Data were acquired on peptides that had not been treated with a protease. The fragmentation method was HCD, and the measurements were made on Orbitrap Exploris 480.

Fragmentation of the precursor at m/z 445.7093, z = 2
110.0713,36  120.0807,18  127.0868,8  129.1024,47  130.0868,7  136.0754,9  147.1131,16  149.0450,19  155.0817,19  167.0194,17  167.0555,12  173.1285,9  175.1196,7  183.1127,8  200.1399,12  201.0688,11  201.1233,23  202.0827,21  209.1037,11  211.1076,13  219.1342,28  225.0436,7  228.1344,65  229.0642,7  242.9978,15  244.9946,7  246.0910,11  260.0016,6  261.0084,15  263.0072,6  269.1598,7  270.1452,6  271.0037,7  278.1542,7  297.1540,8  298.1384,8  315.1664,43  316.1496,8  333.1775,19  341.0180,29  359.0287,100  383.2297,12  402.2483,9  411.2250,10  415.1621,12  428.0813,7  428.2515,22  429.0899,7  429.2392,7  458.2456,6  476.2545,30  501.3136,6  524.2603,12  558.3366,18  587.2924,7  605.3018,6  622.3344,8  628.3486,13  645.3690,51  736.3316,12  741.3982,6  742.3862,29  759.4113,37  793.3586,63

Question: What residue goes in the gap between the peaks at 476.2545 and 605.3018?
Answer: The distance between the peaks is 129.0473, which fits the residue mass of glutamate (E), 129.0426.

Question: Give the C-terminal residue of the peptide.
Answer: Lysine (K)

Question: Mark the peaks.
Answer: [(147.1131, "y1 +K"), (278.1542, "y2 +M"), (476.2545, "y4 +PT"), (605.3018, "y5 +E"), (736.3316, "y6 +M"), (793.3586, "y7 +G"), (155.0817, "b2 +PG"), (415.1621, "b4 +ME"), (129.1024, "y1-H2O"), (130.0868, "y1-NH3"), (458.2456, "y4-H2O"), (587.2924, "y5-H2O"), (127.0868, "a2")]

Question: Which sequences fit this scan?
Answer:
* PGMEPTMK (near certain, 99%)
Likely also present: MNSGVRLN [z=2] - b2 246.0910, y3 402.2483, y4 501.3136, y5 558.3366, y6 645.3690, y7 759.4113